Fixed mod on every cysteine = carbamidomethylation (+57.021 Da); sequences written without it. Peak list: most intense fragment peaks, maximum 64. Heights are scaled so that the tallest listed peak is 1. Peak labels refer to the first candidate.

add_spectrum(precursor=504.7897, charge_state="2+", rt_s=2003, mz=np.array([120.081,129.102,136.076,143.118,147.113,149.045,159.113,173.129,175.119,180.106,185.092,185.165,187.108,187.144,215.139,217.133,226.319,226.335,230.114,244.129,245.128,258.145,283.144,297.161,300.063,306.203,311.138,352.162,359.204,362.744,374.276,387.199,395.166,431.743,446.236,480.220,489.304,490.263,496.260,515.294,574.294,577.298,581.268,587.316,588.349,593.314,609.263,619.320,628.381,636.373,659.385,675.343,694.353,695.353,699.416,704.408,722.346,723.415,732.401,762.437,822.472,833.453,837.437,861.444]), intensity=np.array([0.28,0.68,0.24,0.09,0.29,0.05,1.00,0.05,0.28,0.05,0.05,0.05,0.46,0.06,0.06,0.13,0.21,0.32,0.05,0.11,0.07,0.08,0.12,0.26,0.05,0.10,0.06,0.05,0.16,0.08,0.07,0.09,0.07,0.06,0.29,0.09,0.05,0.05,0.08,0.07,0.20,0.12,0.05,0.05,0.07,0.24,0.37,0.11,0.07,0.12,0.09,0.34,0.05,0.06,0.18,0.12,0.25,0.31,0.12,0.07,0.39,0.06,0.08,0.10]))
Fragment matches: 147.113 -> y1 +K; 374.276 -> y3 +KV; 489.304 -> y4 +D; 636.373 -> y5 +F; 822.472 -> y7 +VS; 187.108 -> b2 +SV; 129.102 -> y1-H2O; 159.113 -> a2; 490.263 -> internal FDKV; 120.081 -> F immonium
Sequences that fit:
#1 SVVSFDKVK (0.99)
Error: -0.3 ppm
Matched intensity: 34%
Protein match: Scaffold attachment factor B1 (Safb, O88453)
Protein positions: 623-631
Precursor neutral mass: 1007.565 Da
Stretches of unproven order: S1-V2, V3-S4, K7-V8
Likely co-fragmented peptide: VDHGAEIITQSPSR [z=3] - 175.119 -> y1; 352.162 -> b3; 359.204 -> y3; 446.236 -> y4; 480.220 -> b5; 574.294 -> y5; 609.263 -> b6; 675.343 -> y6; 722.346 -> b7

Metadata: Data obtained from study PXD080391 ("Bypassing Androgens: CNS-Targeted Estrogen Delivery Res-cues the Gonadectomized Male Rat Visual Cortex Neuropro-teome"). Sample species: Rattus norvegicus. Experimental condition: strain: Brown Norway; material: visual cortex; treatment: orchiectomy. Cleaved with trypsin. The instrument in this experiment was Orbitrap Exploris 480.